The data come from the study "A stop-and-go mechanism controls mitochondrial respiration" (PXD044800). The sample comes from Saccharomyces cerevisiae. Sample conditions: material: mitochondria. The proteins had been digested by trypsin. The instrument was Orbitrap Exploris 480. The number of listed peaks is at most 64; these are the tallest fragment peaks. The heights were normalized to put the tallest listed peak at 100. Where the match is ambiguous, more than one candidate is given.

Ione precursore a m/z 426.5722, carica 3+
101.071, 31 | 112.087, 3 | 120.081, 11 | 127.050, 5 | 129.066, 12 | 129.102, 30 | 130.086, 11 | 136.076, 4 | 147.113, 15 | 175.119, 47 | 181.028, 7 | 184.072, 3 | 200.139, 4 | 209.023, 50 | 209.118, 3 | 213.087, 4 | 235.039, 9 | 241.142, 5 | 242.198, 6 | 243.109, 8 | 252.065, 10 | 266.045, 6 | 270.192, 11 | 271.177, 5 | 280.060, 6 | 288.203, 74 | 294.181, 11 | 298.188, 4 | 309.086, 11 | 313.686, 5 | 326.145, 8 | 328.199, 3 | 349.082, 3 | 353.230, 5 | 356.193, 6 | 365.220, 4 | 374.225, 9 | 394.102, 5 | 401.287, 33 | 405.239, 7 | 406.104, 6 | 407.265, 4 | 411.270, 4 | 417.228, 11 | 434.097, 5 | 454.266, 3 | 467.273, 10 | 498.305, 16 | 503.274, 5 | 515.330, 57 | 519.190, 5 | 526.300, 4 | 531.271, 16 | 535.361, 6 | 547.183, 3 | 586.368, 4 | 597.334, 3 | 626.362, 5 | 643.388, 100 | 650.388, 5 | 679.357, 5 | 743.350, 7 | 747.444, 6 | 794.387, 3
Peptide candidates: {"RIM(ox)NPDKIFK": "99%"}
Modifications: oxidation on M3
Chemical formula: C57H96N16O15S
Mass error: -1.1 ppm
Intensity explained: 26%
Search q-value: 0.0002
Protein's organism: Saccharomyces cerevisiae
Precursor neutral mass: 1276.695 Da
Order not shown by the fragments: R1-I2
Annotation: {"112.09": "imm(R-NH3)", "120.08": "imm(F)", "129.10": "y1-H2O", "130.09": "y1-NH3", "147.11": "y1", "209.12": "b3^2", "242.20": "a2", "270.19": "b2", "294.18": "y2", "353.23": "b3-CH4SO", "365.22": "y6-H2O^2", "374.23": "y6^2", "405.24": "p-CH4SO^3", "407.27": "y3", "417.23": "b3", "467.27": "b4-CH4SO", "503.27": "a4", "531.27": "b4", "535.36": "y4", "650.39": "y5", "679.36": "b6-CH4SO", "743.35": "b6", "747.44": "y6"}